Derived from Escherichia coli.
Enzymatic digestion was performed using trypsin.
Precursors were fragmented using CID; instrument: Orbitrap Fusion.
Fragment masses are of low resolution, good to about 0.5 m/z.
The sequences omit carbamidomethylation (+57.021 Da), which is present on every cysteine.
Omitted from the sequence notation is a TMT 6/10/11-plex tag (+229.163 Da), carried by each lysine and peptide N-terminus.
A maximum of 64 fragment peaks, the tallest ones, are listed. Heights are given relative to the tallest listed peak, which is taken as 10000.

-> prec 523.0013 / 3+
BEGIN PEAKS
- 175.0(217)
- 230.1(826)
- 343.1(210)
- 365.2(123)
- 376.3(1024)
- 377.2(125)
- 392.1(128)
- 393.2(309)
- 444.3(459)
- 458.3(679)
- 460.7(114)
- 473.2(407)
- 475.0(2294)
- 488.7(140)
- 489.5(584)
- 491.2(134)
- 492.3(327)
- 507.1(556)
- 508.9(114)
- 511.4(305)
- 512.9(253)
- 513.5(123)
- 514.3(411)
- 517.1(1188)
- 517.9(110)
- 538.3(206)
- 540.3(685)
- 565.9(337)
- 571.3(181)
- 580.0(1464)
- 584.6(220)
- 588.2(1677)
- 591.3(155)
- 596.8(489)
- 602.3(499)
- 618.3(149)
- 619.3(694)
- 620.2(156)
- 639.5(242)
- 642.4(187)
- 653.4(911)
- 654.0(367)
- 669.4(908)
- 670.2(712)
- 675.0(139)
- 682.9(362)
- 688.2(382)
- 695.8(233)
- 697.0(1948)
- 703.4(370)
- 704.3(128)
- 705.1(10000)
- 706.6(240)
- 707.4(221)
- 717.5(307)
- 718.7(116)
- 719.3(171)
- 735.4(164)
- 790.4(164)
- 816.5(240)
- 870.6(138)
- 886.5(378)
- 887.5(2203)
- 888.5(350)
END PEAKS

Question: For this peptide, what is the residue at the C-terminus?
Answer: Arginine [R].

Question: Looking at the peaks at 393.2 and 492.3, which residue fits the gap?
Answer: The separation is 99.1, consistent with valine (V) at residue mass 99.1.

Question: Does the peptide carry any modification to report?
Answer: No, none.

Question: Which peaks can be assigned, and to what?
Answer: y(5) = 619.3, y(7)^2 +VK = 538.3, y(8)^2 +V = 588.2, b(1) +Y = 393.2, b(2) +V = 492.3, b(4)^2 +VK = 475.0, b(6)^2 +PI = 580.0, b(7)^2 +F = 653.4, b(8)^2 +S = 697.0, parent-H2O^3 = 517.1, y(5) isotope = 620.2

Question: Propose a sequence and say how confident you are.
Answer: YVVKPIFSR (secure)